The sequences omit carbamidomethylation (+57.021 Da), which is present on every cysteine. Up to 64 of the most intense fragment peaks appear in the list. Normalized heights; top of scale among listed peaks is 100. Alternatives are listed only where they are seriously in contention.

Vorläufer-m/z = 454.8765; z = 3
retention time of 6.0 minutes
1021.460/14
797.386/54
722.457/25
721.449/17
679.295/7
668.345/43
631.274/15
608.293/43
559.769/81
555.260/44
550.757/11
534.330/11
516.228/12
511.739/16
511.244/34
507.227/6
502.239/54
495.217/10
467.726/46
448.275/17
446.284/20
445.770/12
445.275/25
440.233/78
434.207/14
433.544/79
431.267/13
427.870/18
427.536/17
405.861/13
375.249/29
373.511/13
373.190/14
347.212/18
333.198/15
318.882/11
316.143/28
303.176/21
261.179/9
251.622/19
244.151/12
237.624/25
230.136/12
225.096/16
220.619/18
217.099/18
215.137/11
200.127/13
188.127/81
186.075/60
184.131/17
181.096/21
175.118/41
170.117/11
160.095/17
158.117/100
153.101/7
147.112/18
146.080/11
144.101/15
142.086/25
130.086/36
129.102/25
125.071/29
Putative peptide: M[Oxidation]PPSHELDHQR
Reliability: secure, 99%
Mods: oxidation on M1; Theoretical neutral mass: 1361.6146 Da; Precursor mass error: -5.1 ppm; Explained intensity: 43%; Source protein: Rho GTPase-activating protein 8 (ARHGAP8, P85298); Protein positions: 43-53; Organism: Homo sapiens; Stretches of unproven order: none
Identified fragments: y9(2+) (559.769), precursor-CH4SO(3+) (433.544), y3 (440.233), y6 (797.386), y8-H2O(2+) (502.239), y7(2+) (467.726), y4 (555.260), y10(2+) (608.293), y5 (668.345), y1 (175.118), y8(2+) (511.244), y2 (303.176), b2-CH4SO (181.096), a2 (217.099), y3(2+) (220.619), y9(3+) (373.511), y9-H2O(2+) (550.757), int HELD (495.217)

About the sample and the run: The sample derives from Homo sapiens. Sample conditions: run type: fraction series; strain: HEK293; material: cells; dose: 1 mg peptide; fraction: 04. Protease: trypsin. The peptide ions were fragmented by HCD.